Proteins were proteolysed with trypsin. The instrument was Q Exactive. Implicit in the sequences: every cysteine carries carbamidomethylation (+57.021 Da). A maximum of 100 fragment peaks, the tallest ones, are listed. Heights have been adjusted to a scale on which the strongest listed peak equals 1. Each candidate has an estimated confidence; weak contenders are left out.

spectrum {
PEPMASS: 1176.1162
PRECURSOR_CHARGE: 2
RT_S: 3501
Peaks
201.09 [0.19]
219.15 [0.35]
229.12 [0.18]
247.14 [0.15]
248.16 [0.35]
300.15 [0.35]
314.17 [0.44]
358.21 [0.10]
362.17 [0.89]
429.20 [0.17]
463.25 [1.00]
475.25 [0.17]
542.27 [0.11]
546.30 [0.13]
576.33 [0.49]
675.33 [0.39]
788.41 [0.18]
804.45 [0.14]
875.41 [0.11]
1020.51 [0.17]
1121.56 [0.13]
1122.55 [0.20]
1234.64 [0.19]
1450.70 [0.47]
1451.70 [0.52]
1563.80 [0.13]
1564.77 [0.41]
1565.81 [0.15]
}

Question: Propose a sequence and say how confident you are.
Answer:
1. FVDLAEIISELTSEEVISQTK (confidence 0.99)

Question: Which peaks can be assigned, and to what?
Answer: {"463.25": "y4", "362.17": "b3", "1451.70": "y13 isotope", "576.33": "y5", "1450.70": "y13", "314.17": "internal LAE", "675.33": "b6", "219.15": "a2", "248.16": "y2", "300.15": "internal DLA", "1234.64": "y11", "201.09": "internal AE", "788.41": "b7", "229.12": "internal DL", "1020.51": "y9", "429.20": "internal DLAE", "475.25": "b4", "247.14": "b2", "804.45": "y7", "1563.80": "y14", "1121.56": "y10", "546.30": "b5", "358.21": "y3-H2O"}

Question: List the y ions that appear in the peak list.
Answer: y2, y4, y5, y7, y9, y10, y11, y13 and y14.

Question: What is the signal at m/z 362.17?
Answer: m/z 362.17 is b3: the first 3 residues (FVD), charge 1+.

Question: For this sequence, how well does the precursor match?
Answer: We calculate m/z 1176.1150, so the error is +1.0 ppm.

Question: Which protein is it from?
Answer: Scol-GGT (A0A646QER6), residues 338 to 358 (other genes whose proteins hold it: 1).